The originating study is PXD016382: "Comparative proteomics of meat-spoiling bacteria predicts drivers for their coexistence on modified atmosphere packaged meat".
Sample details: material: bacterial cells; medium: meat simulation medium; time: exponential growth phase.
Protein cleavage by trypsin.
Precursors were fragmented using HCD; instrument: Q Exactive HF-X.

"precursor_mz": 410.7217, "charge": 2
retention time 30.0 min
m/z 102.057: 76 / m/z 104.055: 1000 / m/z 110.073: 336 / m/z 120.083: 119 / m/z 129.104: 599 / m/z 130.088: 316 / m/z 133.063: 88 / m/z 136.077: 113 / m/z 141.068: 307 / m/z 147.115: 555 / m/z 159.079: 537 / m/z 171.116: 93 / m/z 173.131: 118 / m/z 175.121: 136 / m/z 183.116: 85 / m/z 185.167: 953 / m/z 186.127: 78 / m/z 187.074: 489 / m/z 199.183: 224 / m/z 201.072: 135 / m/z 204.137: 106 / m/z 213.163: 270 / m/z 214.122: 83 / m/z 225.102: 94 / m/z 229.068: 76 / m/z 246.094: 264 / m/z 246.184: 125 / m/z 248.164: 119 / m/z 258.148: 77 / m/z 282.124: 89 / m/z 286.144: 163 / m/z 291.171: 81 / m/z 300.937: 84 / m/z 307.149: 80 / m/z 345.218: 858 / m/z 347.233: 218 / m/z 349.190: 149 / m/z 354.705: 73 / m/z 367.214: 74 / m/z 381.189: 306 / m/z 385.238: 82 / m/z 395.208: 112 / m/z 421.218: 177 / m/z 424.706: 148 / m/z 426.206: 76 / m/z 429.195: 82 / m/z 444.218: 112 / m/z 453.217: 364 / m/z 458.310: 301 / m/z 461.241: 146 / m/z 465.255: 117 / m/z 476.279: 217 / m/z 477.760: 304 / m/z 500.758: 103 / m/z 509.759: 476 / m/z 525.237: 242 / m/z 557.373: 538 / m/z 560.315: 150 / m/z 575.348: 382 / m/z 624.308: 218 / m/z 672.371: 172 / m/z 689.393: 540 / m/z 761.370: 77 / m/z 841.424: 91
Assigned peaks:
147.115 → y1 +K
246.184 → y2 +V
347.233 → y3 +T
476.279 → y4 +E
575.348 → y5 +V
689.393 → y6 +N
246.094 → b2 +MN
129.104 → y1-H2O
130.088 → y1-NH3
672.371 → y6-NH3
229.068 → b2-NH3
444.218 → internal NVET
102.057 → imm. E
104.055 → imm. M
Proposed peptide: MNVETVK
Conf.: 99%
Runners-up: none found
Modifications: none
Elemental formula: C34H61N9O12S
Calculated mass: 819.4160 Da
Mass error: +15.6 ppm
Share of listed intensity explained: 31%
Backbone bonds with an ion: 6 of 6
Protein match: phosphoenolpyruvate--glycerone phosphotransferase (dhaL, A0A2R8A430)
Taxon: Carnobacterium divergens
Another precursor seems to contribute: VLLGSHVSM[+15.9949]SGK, charge 3, m/z 410.90; its peaks: y2 204.137, b2 213.163, y3 291.171, y5 525.237, y6 624.308, y7 761.370